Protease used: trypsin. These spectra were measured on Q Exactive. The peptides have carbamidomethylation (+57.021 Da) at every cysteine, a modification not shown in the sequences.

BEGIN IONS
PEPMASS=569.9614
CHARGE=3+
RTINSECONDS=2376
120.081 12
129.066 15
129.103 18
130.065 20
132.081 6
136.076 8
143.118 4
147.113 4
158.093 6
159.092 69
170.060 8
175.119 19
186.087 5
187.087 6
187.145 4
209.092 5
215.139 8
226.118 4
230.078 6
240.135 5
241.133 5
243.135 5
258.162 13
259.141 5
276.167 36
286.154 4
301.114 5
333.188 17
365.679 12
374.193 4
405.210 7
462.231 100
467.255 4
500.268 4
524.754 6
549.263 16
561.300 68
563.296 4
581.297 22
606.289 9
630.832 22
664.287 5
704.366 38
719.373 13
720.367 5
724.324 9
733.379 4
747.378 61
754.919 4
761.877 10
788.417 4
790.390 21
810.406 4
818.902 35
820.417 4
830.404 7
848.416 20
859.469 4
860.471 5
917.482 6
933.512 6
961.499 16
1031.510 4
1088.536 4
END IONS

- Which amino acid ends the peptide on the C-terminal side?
  Arginine, R.

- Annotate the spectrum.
  175.12 (y1) | 276.17 (y2) | 405.21 (y3) | 462.23 (y4) | 561.30 (y5) | 747.38 (y6) | 374.19 (y6 2+) | 860.47 (y7) | 917.48 (y8) | 733.38 (y13 2+) | 243.14 (b2) | 500.27 (b4) | 848.42 (b8) | 961.50 (b9) | 158.09 (y1-NH3) | 259.14 (y2-NH3) | 365.68 (y6-NH3 2+) | 830.40 (b8-H2O) | 215.14 (a2) | 820.42 (a8) | 258.16 (WV-CO internal) | 286.15 (WV internal) | 136.08 (Imm-Y) | 159.09 (Imm-W)

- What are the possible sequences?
  1. IEKEGYAGIWVGETR, high
Probably mixed in: AGGDFVLRVEDTDASR [z=3] - 129.07 (b2) | 186.09 (b3) | 301.11 (b4) | 333.19 (y3) | 549.26 (y5) | 664.29 (y6)